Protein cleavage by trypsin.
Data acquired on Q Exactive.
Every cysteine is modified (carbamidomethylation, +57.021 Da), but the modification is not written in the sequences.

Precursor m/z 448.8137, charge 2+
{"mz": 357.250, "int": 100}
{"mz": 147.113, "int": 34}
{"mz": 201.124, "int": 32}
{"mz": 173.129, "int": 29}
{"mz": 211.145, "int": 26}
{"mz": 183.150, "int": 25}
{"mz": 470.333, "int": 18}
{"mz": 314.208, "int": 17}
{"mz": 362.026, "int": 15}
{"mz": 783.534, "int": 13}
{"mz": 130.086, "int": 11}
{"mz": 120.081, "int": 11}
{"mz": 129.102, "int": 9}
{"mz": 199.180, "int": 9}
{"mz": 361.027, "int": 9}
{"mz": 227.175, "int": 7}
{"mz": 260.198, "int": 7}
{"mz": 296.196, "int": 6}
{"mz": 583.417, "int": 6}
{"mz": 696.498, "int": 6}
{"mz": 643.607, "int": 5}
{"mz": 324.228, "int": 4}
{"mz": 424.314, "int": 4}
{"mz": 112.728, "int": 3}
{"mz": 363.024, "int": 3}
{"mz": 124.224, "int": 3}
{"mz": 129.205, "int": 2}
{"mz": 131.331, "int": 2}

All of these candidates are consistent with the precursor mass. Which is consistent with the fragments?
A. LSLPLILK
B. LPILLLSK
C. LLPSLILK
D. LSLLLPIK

D fits best. The b and y ions that match come to 7 for A, 4 for B, 5 for C and 9 for D.

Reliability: 0.99
Fragment matches:
129.102: y1-H2O
130.086: y1-NH3
147.113: y1
173.129: a2
183.150: int. LP-CO
199.180: int. LL-CO
201.124: b2
211.145: int. LP
227.175: int. LL
260.198: y2
296.196: b3-H2O
314.208: b3
324.228: int. LLP
357.250: y3
470.333: y4
583.417: y5
696.498: y6
783.534: y7